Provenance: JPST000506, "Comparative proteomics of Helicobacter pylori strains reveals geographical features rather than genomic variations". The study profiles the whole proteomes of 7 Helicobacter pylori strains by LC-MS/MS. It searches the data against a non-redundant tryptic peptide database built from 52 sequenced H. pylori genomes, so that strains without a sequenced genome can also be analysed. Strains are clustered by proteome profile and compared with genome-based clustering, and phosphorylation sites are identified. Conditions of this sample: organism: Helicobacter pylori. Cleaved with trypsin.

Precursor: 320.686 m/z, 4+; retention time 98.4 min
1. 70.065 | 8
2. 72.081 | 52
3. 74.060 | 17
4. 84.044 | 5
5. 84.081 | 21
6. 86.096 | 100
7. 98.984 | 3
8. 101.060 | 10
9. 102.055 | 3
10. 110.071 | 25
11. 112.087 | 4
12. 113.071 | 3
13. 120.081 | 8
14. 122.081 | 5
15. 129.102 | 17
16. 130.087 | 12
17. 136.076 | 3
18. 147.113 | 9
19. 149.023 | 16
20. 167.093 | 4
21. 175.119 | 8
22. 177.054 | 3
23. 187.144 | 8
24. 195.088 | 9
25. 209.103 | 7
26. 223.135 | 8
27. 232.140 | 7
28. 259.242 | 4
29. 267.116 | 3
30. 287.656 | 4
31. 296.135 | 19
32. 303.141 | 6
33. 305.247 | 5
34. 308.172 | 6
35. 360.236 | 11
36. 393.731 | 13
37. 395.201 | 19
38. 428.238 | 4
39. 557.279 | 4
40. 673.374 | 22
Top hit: [Carbamidomethyl]-THVVLVENRR, very low; or TH[Carbamidomethyl]VVLVENRR, very low
Measured neutral mass: 1278.715 Da
Fragment assignments (best match): {"86.10": "Imm-L/I", "72.08": "Imm-V", "110.07": "Imm-H", "673.37": "y5", "296.14": "b2", "395.20": "b3", "74.06": "Imm-T", "393.73": "y6^2", "223.14": "y3^2", "175.12": "y1", "84.04": "Imm-E-H2O", "287.66": "y4^2", "428.24": "y3-NH3", "112.09": "Imm-R-NH3", "557.28": "y4-NH3", "102.06": "Imm-E"}